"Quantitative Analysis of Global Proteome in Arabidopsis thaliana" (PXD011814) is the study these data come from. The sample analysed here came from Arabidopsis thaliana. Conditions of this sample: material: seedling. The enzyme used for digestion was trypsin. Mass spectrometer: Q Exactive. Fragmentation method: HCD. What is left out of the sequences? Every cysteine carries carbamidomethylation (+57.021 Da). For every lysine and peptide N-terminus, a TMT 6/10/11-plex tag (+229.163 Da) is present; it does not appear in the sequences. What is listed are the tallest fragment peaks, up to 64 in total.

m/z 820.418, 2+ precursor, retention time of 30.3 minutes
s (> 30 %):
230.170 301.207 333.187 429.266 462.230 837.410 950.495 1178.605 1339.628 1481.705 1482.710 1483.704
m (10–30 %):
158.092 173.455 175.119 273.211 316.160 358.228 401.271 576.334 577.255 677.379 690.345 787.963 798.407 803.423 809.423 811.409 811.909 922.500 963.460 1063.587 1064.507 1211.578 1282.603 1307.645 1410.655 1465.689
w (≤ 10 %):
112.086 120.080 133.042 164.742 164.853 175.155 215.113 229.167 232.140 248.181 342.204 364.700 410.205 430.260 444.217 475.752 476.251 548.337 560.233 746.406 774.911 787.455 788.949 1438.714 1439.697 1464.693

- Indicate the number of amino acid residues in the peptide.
  Length: 13 residues.

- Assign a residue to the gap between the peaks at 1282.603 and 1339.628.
  The difference is 57.025, which corresponds to glycine (G), residue mass 57.021.

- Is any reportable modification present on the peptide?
  None.

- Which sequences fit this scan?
  AGAFTCLLDETGR, 0.99

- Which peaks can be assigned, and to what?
    175.119 y1
  232.140 y2
  333.187 y3
  462.230 y4
  577.255 y5
  690.345 y6
  803.423 y7
  963.460 y8
  1064.507 y9
  1211.578 y10
  1282.603 y11
  1339.628 y12
  301.207 b1
  358.228 b2
  429.266 b3
  576.334 b4
  677.379 b5
  837.410 b6
  950.495 b7
  1063.587 b8
  1178.605 b9
  1307.645 b10
  158.092 y1-NH3
  215.113 y2-NH3
  316.160 y3-NH3
  444.217 y4-H2O
  560.233 y5-NH3
  273.211 a1
  401.271 a3
  548.337 a4
  922.500 a7
  811.409 precursor-H2O²⁺
  811.909 precursor-NH3²⁺
  342.204 internal LLD
  112.086 R-NH3 immonium
  120.080 F immonium
  133.042 C(cam) immonium
  230.170 whole tag

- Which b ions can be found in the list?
  b1, b2, b3, b4, b5, b6, b7, b8, b9 and b10.

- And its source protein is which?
  Haloacid dehalogenase-like hydrolase domain-containing protein At2g33255 (At2g33255, Q8RYE9), residues 198 to 210 (other genes whose proteins hold it: 2).